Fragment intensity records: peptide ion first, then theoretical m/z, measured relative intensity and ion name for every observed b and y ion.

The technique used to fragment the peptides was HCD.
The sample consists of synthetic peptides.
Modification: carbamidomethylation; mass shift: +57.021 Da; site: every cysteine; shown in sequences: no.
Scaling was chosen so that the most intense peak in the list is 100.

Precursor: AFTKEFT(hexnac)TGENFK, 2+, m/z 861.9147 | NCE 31
147.113	32	y1
219.113	75	b2
294.181	50	y2
320.160	55	b3
408.224	50	y3
448.255	14	b4
537.267	13	y4
577.298	92	b5
594.288	58	y5
695.336	100	y6
702.338	12	y10++
715.328	9	b11++
724.366	44	b6
1275.574	9	y9

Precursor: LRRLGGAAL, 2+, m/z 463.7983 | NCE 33
132.102	11	y1
203.139	9	y2
270.192	1	b2
327.214	1	b6++
362.732	3	b7++
398.251	5	b8++
407.256	100	y8++
426.294	1	b3
657.404	3	y7

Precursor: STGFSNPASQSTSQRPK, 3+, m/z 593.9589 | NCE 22
189.087	25	b2
246.108	2	b3
393.177	3	b4
593.812	15	y11++
650.834	6	y12++
694.350	29	y13++
767.884	11	y14++
796.395	100	y15++

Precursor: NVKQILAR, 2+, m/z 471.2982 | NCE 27
175.119	10	y1
214.119	24	b2
246.156	7	y2
342.214	4	b3
359.240	14	y3
364.742	77	y6++
414.277	21	y7++
470.272	7	b4
472.324	32	y4
583.356	7	b5
600.383	93	y5
696.440	2	b6
728.478	100	y6
767.477	2	b7
827.546	2	y7

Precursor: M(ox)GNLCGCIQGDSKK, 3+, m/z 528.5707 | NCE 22
205.064	25	b2
319.107	17	b3
331.677	8	y6++
388.219	17	y7++
432.191	17	b4
496.745	100	y9++
534.288	50	y5
576.760	75	y10++
592.222	8	b5
633.302	75	y11++
662.347	50	y6
690.324	58	y12++
718.835	83	y13++
775.431	8	y7
809.274	25	b7

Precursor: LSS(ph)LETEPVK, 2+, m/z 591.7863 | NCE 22
147.113	29	y1
201.123	67	b2
246.181	5	y2
343.234	64	y3
368.122	19	b3
472.277	20	y4
573.324	74	y5
610.248	24	b5
702.367	100	y6
815.451	45	y7
840.339	12	b7
982.449	86	y8
1069.481	50	y9

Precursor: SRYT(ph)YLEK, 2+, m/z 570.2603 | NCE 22
147.113	72	y1
244.140	12	b2
276.155	58	y2
389.239	15	y3
552.303	100	y4
588.218	46	b4
864.365	55	b6
896.380	15	y6
993.408	97	b7

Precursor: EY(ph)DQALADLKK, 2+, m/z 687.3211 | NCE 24
147.113	24	y1
275.208	19	y2
373.080	18	b2
388.292	39	y3
443.771	2	y8++
488.106	25	b3
501.285	5	y9++
503.319	48	y4
574.356	100	y5
616.165	14	b4
622.800	24	y10++
758.477	50	y7
800.286	20	b6
871.323	12	b7
886.536	33	y8
986.350	13	b8
1001.563	25	y9
1099.434	8	b9
1227.529	7	b10

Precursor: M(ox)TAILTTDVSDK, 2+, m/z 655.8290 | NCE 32
147.113	4	y1
249.090	100	b2
262.140	6	y2
320.127	41	b3
349.172	21	y3
433.212	20	b4
448.240	18	y4
546.296	3	b5
563.267	10	y5
664.315	21	y6
765.362	63	y7
878.447	93	y8
991.531	52	y9
1062.568	37	y10
1163.615	7	y11